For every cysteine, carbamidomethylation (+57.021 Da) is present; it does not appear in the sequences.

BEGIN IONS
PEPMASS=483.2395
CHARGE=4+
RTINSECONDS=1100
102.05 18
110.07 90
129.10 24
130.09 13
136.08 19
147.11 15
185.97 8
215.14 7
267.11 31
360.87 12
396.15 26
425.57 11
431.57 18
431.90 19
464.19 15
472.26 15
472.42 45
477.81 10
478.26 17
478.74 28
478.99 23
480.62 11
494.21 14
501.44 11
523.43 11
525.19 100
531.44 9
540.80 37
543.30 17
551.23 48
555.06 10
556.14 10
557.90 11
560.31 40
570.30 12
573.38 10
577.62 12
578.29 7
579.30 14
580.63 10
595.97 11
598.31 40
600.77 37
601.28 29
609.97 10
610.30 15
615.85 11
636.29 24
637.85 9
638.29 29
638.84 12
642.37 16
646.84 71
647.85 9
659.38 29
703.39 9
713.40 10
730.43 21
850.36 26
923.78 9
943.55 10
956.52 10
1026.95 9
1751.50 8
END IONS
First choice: HEEELPDHNVAVERQK (high, 99%)
Modifications: none | Explained intensity: 71% | Cleavages seen: 12 of 15 | Measured neutral mass: 1928.929 Da | Order not fixed by the main ion series: H1-E2, E13-Q15
Peak annotations: [(147.11, "y1"), (560.31, "y4"), (659.38, "y5"), (730.43, "y6"), (943.55, "y8"), (472.26, "y8^2"), (540.80, "y9^2"), (360.87, "y9^3"), (598.31, "y10^2"), (646.84, "y11^2"), (431.57, "y11^3"), (703.39, "y12^2"), (267.11, "b2"), (396.15, "b3"), (525.19, "b4"), (638.29, "b5"), (850.36, "b7"), (494.21, "b8^2"), (551.23, "b9^2"), (600.77, "b10^2"), (636.29, "b11^2"), (129.10, "y1-18"), (130.09, "y1-17"), (543.30, "y4-17"), (642.37, "y5-17"), (713.40, "y6-17"), (637.85, "y11-18^2"), (478.74, "precursor-18^4"), (478.99, "precursor-17^4"), (464.19, "int. PDHN"), (102.05, "imm E"), (110.07, "imm H"), (431.90, "y11^3+i")]

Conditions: Sample from Homo sapiens. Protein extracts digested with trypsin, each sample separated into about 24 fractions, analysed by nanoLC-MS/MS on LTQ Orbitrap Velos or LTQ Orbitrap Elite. Fragmentation used: HCD.